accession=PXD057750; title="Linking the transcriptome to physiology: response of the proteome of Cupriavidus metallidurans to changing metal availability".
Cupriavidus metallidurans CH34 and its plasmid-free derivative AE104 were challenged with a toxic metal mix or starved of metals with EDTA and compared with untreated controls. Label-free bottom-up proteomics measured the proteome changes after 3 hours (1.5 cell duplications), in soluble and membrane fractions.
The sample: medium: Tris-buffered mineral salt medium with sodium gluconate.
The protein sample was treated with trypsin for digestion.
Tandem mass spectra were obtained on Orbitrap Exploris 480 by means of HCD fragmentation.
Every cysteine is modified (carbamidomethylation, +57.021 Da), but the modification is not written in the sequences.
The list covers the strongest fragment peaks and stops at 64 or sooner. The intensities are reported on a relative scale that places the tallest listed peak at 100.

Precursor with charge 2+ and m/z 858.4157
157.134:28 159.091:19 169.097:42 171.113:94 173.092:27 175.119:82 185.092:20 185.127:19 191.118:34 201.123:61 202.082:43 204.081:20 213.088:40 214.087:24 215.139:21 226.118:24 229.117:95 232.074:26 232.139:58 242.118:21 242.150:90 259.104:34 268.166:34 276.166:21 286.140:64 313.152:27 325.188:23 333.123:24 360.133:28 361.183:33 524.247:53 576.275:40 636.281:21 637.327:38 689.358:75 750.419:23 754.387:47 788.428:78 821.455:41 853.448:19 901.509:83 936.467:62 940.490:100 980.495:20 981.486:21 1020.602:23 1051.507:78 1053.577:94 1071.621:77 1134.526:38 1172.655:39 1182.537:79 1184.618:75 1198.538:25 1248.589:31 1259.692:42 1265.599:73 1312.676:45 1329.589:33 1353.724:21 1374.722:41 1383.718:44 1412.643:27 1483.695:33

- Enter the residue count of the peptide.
  15 residues long.

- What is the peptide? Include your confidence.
  TACAQMLSVYTAMLR
Assignment confidence: 99%
Not ruled out: none found

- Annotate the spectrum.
  940.490: y8 | 1053.577: y9 | 175.119: y1 | 1184.618: y10 | 754.387: y6 | 1312.676: y11 | 1383.718: y12 | 173.092: b2 | 333.123: b3

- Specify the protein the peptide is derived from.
  DUF2252 domain-containing protein (Rmet_3960, Q1LG98), residues 121 to 135.

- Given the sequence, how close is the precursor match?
  Against the calculated m/z of 858.4175, the error is -2.1 ppm.

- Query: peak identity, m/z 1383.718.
  Ion y12 is the peak at m/z 1383.718: the last 12 residues (AQMLSVYTAMLR), charge 1+.